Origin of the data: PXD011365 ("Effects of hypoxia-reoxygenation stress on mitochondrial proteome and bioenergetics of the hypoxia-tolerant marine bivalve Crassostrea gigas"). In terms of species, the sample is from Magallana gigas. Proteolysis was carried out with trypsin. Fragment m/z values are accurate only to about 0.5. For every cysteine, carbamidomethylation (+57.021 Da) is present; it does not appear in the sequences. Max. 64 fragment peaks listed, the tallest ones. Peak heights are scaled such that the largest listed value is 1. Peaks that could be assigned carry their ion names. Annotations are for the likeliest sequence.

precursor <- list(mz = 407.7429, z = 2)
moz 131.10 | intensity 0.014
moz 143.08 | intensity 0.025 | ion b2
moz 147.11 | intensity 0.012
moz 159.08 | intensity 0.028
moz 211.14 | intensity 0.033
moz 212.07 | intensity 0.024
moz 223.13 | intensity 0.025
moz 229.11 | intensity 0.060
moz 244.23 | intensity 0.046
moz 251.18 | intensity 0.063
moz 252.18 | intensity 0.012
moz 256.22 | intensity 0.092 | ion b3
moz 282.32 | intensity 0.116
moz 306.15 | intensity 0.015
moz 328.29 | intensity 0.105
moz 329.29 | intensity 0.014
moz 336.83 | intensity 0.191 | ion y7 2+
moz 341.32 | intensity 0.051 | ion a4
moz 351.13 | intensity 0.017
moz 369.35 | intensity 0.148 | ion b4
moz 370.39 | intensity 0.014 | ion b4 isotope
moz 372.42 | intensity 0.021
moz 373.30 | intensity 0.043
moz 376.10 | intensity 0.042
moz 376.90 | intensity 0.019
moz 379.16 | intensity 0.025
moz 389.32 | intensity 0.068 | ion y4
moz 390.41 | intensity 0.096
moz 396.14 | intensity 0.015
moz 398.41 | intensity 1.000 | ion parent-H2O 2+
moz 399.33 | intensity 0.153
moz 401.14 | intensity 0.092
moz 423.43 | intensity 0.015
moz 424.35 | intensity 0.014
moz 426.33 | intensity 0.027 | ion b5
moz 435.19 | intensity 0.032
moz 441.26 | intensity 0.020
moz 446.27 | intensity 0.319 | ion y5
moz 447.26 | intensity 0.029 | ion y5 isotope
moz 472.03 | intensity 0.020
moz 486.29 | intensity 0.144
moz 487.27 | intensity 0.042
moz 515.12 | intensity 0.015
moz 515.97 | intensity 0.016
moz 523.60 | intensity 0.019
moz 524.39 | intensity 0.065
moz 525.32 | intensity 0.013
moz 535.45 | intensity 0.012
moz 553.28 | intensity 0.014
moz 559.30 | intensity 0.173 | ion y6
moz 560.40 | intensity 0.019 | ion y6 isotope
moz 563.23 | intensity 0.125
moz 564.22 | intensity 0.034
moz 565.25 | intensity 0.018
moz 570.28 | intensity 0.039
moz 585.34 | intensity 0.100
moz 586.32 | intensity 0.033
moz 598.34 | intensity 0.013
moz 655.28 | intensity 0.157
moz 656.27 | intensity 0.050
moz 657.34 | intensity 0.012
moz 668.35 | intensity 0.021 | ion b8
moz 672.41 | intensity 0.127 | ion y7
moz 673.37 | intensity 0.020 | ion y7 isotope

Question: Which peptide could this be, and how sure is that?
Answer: {"AALLGGGQK": "99%"}

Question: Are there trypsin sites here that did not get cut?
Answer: None were missed.

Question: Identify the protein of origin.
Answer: Propionyl-CoA carboxylase beta chain, mitochondrial (CGI_10018049, K1RNB5), residues 53 to 61 (not unique: other genes encoding it, 1).

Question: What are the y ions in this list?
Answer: y4, y5, y6 and y7.